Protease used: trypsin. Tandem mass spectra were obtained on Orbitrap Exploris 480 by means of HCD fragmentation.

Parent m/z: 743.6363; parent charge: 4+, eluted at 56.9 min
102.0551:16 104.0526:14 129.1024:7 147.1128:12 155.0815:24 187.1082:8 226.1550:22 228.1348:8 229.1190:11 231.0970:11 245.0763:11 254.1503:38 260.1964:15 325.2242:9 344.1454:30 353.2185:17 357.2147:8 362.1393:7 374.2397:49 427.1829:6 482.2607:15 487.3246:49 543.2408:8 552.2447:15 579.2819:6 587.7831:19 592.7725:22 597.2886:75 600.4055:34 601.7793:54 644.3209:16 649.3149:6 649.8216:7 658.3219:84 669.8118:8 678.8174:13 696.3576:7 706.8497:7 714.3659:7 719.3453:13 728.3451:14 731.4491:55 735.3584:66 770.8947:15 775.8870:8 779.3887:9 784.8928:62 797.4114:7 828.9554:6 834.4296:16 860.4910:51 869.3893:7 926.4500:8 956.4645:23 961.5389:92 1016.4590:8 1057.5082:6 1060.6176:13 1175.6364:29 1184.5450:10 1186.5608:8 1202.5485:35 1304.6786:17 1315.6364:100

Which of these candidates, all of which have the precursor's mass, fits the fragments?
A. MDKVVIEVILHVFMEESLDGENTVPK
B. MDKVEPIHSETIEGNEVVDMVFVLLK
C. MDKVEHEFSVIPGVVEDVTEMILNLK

Answer: C (MDKVEHEFSVIPGVVEDVTEMILNLK). How many b and y ions match? 1 for A, 2 for B and 25 for C.

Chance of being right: 0.99
What each peak is: [(147.11, "y(1)"), (260.20, "y(2)"), (374.24, "y(3)"), (487.32, "y(4)"), (600.41, "y(5)"), (731.45, "y(6)"), (860.49, "y(7)"), (961.54, "y(8)"), (1060.62, "y(9)"), (1175.64, "y(10)"), (1304.68, "y(11)"), (828.96, "y(15)²⁺"), (869.39, "b(7)"), (1016.46, "b(8)"), (552.24, "b(9)²⁺"), (1202.55, "b(10)"), (601.78, "b(10)²⁺"), (1315.64, "b(11)"), (658.32, "b(11)²⁺"), (706.85, "b(12)²⁺"), (735.36, "b(13)²⁺"), (784.89, "b(14)²⁺"), (834.43, "b(15)²⁺"), (956.46, "b(17)²⁺"), (1186.56, "b(21)²⁺"), (129.10, "y(1)-H2O"), (357.21, "y(3)-NH3"), (543.24, "b(9)-H2O²⁺"), (1184.55, "b(10)-H2O"), (592.77, "b(10)-H2O²⁺"), (649.31, "b(11)-H2O²⁺"), (775.89, "b(14)-H2O²⁺"), (155.08, "internal PG"), (187.11, "internal SV"), (228.13, "internal LN"), (229.12, "internal VE"), (231.10, "internal TE"), (245.08, "internal ED"), (254.15, "internal PGV"), (344.15, "internal VED"), (353.22, "internal PGVV"), (362.14, "internal TEM"), (482.26, "internal PGVVE"), (597.29, "internal PGVVED"), (102.06, "Imm-E"), (104.05, "Imm-M"), (649.82, "b(11)-H2O²⁺+i")]